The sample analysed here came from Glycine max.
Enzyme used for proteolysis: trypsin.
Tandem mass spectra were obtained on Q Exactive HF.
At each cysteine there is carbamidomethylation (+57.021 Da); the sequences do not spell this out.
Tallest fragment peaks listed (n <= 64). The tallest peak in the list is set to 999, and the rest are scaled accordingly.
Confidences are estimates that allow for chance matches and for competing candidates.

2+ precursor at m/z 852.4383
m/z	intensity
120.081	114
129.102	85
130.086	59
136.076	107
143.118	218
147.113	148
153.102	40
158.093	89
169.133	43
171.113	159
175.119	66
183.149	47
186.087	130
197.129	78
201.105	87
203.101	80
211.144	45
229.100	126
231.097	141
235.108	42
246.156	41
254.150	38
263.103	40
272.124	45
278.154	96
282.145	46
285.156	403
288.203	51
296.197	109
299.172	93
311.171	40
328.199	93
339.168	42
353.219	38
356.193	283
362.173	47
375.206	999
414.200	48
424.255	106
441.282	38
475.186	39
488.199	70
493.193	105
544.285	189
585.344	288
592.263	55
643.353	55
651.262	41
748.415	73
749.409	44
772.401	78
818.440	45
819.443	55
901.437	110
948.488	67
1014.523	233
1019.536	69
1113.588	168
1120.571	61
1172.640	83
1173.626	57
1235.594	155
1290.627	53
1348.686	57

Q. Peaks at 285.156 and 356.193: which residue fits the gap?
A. A residue mass of 71.037, that of alanine (A), matches the observed gap of 71.037.

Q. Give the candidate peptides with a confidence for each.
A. GINALDTAEAYPIPMK
Confidence: 0.99

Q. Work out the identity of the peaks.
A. 147.11 (y1 +K), 278.15 (y2 +M), 375.21 (y3 +P), 585.34 (y5 +PI), 819.44 (y7 +AY), 948.49 (y8 +E), 1120.57 (y10 +TA), 1235.59 (y11 +D), 1348.69 (y12 +L), 171.11 (b2 +GI), 285.16 (b3 +N), 356.19 (b4 +A), 129.10 (y1-H2O), 130.09 (y1-NH3), 153.10 (b2-H2O), 339.17 (b4-NH3), 143.12 (a2), 328.20 (a4), 158.09 (int(NA-CO)), 183.15 (int(PI-CO)), 186.09 (int(NA)), 201.11 (int(PM-CO)), 211.14 (int(PI)), 229.10 (int(PM)), 235.11 (int(AY)), 272.12 (int(AEA)), 299.17 (int(INA)), 414.20 (int(NALD)), 136.08 (immonium Y)
Apparently also in the isolation window: TEFDVVIEEVPSNAR (2+, m/z 852.92): 175.12 (y1), 231.10 (b2), 246.16 (y2), 493.19 (b4), 544.29 (y5), 592.26 (b5), 643.35 (y6), 772.40 (y7), 901.44 (y8), 1014.52 (y9), 1113.59 (y10)